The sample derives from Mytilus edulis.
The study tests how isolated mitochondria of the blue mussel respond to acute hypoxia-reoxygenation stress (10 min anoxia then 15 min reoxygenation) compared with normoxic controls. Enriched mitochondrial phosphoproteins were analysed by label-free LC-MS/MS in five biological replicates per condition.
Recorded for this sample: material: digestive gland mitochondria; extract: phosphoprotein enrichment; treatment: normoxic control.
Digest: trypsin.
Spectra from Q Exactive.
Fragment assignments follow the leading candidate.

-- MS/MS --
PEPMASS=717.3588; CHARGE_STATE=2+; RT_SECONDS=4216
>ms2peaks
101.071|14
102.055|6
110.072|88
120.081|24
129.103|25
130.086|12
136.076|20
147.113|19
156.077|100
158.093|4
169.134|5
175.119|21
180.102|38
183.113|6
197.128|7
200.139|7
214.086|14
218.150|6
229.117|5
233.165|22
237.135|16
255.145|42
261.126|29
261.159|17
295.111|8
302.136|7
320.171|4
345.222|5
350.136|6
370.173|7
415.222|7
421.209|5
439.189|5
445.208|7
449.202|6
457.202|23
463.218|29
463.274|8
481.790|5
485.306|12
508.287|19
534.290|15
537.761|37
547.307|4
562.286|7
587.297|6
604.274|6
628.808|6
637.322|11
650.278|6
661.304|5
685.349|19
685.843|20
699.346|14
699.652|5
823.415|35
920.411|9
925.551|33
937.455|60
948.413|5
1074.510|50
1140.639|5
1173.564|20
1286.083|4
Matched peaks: 110.072 is imm. H, 937.455 is y7, 1074.510 is y8, 537.761 is y8(2+), 823.415 is y6, 261.126 is b2, 463.218 is internal-EYLG, 175.119 is y1, 136.076 is imm. Y, 1173.564 is y9, 508.287 is y4, 685.349 is prec-CH4SO(2+), 637.322 is y5, 920.411 is y7-NH3, 197.128 is b2-CH4SO, 102.055 is imm. E, 587.297 is y9(2+), 345.222 is y3, 158.093 is y1-NH3
Best hit: LM[+15.9949]VHNWEYLGR (confidence 90%)
Elemental formula: C65H96N18O17S
Calculated monoisotopic mass: 1432.6922 Da
Intensity explained: 43%
Bonds covered: 8 of 10
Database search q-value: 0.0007
Species: Mytilus edulis
Measured neutral mass: 1432.703 Da
Order not shown by the fragments: L1-M2, L9-G10